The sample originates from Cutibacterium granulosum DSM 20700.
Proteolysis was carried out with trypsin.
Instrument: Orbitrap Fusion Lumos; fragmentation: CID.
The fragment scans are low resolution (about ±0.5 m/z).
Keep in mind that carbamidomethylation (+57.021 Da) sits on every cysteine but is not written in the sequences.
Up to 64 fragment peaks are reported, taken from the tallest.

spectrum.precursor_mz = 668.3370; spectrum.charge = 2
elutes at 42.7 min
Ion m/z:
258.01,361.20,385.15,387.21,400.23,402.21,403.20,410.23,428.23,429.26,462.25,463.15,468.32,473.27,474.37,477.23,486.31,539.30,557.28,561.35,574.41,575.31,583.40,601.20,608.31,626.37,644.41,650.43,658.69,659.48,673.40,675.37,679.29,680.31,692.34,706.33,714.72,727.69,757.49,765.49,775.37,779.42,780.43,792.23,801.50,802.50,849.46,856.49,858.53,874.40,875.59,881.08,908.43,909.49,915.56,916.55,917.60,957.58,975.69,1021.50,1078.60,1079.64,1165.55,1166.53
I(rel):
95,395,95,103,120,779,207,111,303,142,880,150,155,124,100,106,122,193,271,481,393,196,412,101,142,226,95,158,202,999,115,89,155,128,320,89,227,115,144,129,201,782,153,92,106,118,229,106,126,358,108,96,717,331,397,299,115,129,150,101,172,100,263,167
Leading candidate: VASGLESMVTGER, probability 0.99
Precursor mass error: +7.1 ppm
Intensity explained: 58%
Source protein: Glutamyl-tRNA reductase (hemA, A0A9X5LUD5)
Taxon: Cutibacterium granulosum
Ion assignments: 258.01 = b(3), 361.20 = y(3), 400.23 = a(5), 410.23 = b(5)-H2O, 428.23 = b(5), 462.25 = y(4), 463.15 = y(4) M+1, 539.30 = b(6)-H2O, 557.28 = b(6), 561.35 = y(5), 583.40 = y(11)++, 626.37 = b(7)-H2O, 644.41 = b(7), 659.48 = precursor-H2O++, 692.34 = y(6), 775.37 = b(8), 779.42 = y(7), 780.43 = y(7) M+1, 856.49 = b(9)-H2O, 874.40 = b(9), 875.59 = b(9) M+1, 908.43 = y(8), 909.49 = y(8) M+1, 1021.50 = y(9), 1078.60 = y(10), 1079.64 = y(10) M+1, 1165.55 = y(11), 1166.53 = y(11) M+1